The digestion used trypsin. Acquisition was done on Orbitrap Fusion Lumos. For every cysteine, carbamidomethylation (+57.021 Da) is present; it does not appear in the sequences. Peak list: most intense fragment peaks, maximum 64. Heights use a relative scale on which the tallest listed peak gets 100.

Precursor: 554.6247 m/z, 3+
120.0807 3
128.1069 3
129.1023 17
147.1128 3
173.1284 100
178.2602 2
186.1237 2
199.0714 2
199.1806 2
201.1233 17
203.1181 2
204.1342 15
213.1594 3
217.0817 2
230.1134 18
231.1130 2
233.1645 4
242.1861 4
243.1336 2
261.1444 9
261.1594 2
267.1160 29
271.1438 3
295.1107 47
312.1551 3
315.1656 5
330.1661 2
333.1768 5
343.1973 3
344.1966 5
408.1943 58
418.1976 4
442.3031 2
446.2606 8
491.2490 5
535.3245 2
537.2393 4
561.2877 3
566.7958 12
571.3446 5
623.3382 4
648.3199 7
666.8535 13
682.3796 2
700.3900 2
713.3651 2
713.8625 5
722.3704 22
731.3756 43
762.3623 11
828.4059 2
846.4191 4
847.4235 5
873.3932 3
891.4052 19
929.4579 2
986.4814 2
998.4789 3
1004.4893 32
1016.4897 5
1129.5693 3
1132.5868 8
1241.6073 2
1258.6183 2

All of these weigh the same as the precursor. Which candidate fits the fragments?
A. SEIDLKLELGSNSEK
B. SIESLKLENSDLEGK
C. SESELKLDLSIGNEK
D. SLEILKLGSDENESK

SIESLKLENSDLEGK, labeled B.

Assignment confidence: 0.99
Fragment ions: 129.10 (y(1)-H2O) | 147.11 (y(1)) | 173.13 (a(2)) | 186.12 (y(2)-H2O) | 199.07 (internal ES-H2O) | 201.12 (b(2)) | 204.13 (y(2)) | 217.08 (internal ES) | 242.19 (internal LK) | 243.13 (internal IE) | 312.16 (b(3)-H2O) | 315.17 (y(3)-H2O) | 330.17 (b(3)) | 333.18 (y(3)) | 442.30 (internal SLKL) | 446.26 (y(4)) | 561.29 (y(5)) | 566.80 (y(10)(2+)) | 623.34 (y(11)(2+)) | 648.32 (y(6)) | 666.85 (y(12)(2+)) | 722.37 (y(13)-H2O(2+)) | 731.38 (y(13)(2+)) | 762.36 (y(7)) | 873.39 (y(8)-H2O) | 891.41 (y(8)) | 986.48 (y(9)-H2O) | 1004.49 (y(9)) | 1132.59 (y(10))